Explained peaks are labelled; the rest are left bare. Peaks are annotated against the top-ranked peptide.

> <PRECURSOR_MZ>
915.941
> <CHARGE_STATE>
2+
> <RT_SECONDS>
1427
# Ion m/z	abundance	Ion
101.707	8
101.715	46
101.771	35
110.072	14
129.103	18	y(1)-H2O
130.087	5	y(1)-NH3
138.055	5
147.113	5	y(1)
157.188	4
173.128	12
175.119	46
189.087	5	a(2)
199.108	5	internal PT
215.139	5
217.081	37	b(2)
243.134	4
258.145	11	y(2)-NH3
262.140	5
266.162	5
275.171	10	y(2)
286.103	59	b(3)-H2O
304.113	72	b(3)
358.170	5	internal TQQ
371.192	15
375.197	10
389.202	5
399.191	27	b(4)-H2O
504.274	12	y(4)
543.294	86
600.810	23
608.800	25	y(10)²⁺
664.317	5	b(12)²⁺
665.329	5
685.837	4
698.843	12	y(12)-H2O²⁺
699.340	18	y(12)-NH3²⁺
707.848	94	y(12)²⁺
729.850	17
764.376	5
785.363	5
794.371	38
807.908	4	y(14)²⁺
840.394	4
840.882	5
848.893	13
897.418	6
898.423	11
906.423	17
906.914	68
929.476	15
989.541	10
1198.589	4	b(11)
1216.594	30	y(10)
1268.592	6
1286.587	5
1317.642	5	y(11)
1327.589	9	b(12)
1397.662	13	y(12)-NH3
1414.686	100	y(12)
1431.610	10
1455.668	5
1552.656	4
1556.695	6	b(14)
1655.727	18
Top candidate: SESIPTPSNREETQQK, almost certain, 98%
Modifications: none
Chemical formula: C74H123N23O31
Monoisotopic mass: 1829.8755 Da
Matched intensity: 50%
From protein: Somatotropin (GH1, P01241)
Location: 81-96
Observed mass: 1829.867 Da
Peptide ends: one end was not made by the enzyme
Residues the ladder does not order: S1-E2, P7-E11, T13-Q14

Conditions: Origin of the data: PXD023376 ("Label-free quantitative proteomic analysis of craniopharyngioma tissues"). The origin of the sample is Homo sapiens. Experimental condition: material: tumor tissue; clinical group: adamantinomatous craniopharyngioma. Protease used: trypsin. The spectra come from Q Exactive Plus, and fragmentation was by HCD.